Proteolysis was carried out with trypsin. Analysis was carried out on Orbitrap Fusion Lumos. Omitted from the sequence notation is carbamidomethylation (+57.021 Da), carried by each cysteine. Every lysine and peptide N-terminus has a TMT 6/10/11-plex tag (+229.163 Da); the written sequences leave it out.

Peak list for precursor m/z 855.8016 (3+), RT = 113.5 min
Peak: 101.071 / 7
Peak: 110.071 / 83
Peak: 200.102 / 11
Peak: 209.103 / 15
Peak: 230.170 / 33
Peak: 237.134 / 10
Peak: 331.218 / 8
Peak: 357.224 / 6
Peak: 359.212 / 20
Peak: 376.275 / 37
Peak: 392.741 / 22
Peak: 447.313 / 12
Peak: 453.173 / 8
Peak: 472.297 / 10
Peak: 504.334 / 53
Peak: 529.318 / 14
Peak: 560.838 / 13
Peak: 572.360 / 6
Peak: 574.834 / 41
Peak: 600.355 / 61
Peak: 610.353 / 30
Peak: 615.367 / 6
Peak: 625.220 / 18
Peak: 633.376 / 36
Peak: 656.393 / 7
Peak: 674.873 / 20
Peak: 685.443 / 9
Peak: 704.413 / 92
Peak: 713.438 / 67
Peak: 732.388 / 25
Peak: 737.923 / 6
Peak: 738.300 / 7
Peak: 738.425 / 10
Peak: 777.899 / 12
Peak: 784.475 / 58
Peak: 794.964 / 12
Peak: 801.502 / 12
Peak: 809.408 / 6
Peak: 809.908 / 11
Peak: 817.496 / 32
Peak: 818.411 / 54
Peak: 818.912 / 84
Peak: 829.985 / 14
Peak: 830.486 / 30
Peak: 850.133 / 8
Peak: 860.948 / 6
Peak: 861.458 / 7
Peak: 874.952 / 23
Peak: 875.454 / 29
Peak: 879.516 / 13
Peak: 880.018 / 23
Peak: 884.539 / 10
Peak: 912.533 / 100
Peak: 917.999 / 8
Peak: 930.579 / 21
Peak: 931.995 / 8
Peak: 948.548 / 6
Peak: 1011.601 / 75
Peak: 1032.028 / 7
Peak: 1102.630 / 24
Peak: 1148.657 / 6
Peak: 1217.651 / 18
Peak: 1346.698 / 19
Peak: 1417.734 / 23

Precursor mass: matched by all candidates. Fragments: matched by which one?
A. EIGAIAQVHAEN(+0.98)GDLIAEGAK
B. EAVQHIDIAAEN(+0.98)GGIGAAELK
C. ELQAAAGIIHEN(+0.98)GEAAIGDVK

Candidate A: EIGAIAQVHAEN(+0.98)GDLIAEGAK. Matched b and y ions stand at 27 for A, 7 for B and 4 for C.

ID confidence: confident
Fragment matches: 101.071 imm. Q | 110.071 imm. H | 200.102 internal AQ | 209.103 internal HA | 230.170 cleaved tag | 237.134 internal VH | 331.218 a1+ | 359.212 b1+ | 376.275 y1+ | 447.313 y2+ | 453.173 internal HAEN(+0.98) | 472.297 b2+ | 504.334 y3+ | 529.318 b3+ | 572.360 a4+ | 574.834 b9++ | 600.355 b4+ | 610.353 b10++ | 615.367 y4-H2O+ | 633.376 y4+ | 674.873 b11++ | 685.443 a5+ | 704.413 y5+ | 713.438 b5+ | 732.388 b12++ | 777.899 y13++ | 784.475 b6+ | 809.408 b14-H2O++ | 809.908 b14-H2O++ 13C | 817.496 y6+ | 818.411 b14++ | 818.912 b14++ 13C | 850.133 precursor-NH3+++ | 874.952 b15++ | 875.454 b15++ 13C | 884.539 a7+ | 912.533 b7+ | 930.579 y7+ | 1011.601 b8+ | 1102.630 y9+ | 1148.657 b9+ | 1217.651 y10+ | 1346.698 y11+ | 1417.734 y12+